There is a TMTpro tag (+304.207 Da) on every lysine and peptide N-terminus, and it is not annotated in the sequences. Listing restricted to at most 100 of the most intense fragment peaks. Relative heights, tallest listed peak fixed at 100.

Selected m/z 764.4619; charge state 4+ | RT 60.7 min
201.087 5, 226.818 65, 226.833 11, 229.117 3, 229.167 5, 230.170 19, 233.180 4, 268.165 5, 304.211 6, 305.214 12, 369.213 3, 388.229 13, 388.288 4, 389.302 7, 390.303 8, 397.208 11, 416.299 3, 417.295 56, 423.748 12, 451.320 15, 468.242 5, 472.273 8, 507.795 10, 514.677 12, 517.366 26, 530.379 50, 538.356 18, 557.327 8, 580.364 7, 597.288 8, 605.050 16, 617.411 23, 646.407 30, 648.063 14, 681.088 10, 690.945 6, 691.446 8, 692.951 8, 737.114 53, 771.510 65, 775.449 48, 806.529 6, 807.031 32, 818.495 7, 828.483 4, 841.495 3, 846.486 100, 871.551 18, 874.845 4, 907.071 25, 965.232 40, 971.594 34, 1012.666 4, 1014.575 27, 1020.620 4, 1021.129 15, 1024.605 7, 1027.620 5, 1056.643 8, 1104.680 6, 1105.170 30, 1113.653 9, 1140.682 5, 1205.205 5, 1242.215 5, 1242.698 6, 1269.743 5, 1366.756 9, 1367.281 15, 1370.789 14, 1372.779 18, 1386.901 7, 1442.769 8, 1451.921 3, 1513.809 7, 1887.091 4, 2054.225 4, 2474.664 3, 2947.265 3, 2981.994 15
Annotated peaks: 846.486 = b5, 771.510 = y5 2+, 737.114 = y12 3+, 775.449 = b4, 971.594 = y9 2+, 807.031 = y6 2+, 1105.170 = y12 2+, 646.407 = b3, 1014.575 = b7, 517.366 = b2, 907.071 = y8 2+, 871.551 = y7 2+, 538.356 = y6 3+, 605.050 = y8 3+, 451.320 = y1, 1021.129 = y10 2+, 648.063 = y9 3+, 514.677 = y5 3+, 305.214 = intact tag, 397.208 = int PAVE, 681.088 = y10 3+, 1113.653 = b8, 390.303 = a1, 597.288 = int PAVEAE, 1056.643 = y11 2+, 1442.769 = b11, 818.495 = a5, 1513.809 = b12, 580.364 = y2, 1242.698 = b9, 268.165 = int PAV, 468.242 = int PAVEA, 1140.682 = y13 2+, 201.087 = int EA, 1205.205 = y14 2+, 1269.743 = y15 2+, 1012.666 = y3, 828.483 = b5-H2O, 229.117 = int VE
Likeliest peptide: LVEEAPAVEAEAPKKEK (prob. 99%)
Modified residues: only the fixed ones; Calculated monoisotopic mass: 3053.8119 Da; Explained intensity: 59%; Protein's organism: Bdellovibrio bacteriovorus; Neutral mass: 3053.818 Da; Order not fixed by the main ion series: L1-V2, P13-K14

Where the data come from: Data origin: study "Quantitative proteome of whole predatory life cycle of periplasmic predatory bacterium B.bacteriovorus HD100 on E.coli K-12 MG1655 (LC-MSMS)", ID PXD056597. Sample source (organism): Bdellovibrio bacteriovorus HD100. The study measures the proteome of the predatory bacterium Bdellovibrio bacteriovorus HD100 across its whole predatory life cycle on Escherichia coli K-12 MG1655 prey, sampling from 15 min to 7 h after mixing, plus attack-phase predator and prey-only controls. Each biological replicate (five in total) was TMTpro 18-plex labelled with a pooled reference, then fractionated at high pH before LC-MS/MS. Conditions of this sample: strain: HD100 and K-12 MG1655; material: cell pellet; genotype: wild type; medium: Ca/HEPES buffer. Proteins were cut into peptides with trypsin. Instrument of acquisition: Orbitrap Fusion Lumos.